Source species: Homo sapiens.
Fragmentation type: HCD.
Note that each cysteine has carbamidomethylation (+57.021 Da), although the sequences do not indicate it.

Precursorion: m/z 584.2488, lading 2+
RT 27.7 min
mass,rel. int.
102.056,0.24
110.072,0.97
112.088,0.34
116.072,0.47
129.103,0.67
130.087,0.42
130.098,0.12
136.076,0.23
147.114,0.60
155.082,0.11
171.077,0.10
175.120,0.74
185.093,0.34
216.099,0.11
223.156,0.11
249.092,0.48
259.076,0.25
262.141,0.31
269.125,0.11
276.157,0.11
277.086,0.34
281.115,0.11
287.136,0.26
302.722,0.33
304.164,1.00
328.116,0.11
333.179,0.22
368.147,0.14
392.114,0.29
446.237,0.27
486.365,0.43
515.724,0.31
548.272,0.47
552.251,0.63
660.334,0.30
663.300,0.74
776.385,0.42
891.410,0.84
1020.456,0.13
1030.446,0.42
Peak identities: 147.114 (y1 +K), 262.141 (y2 +D), 333.179 (y3 +A), 548.272 (y5 +TN), 663.300 (y6 +D), 776.385 (y7 +L), 891.410 (y8 +D), 1020.456 (y9 +E), 277.086 (b2 +M[Oxidation]E), 392.114 (b3 +D), 129.103 (y1-H2O), 130.087 (y1-NH3), 259.076 (b2-H2O), 328.116 (b3-CH4SO), 249.092 (a2), 552.251 (precursor-CH4SO 2+), 269.125 (internal TNA-H2O), 287.136 (internal TNA), 102.056 (imm. E)
Top candidate: M[Oxidation]EDLDTNADK (confidence 99%)
Elemental formula: C45H74N12O22S
Calculated mass: 1166.4761 Da
Mass error: +5.9 ppm
Protein match: Protein S100-A9 (S100A9, P06702)
Protein positions: 63-72
Organism: Homo sapiens
Observed mass: 1166.483 Da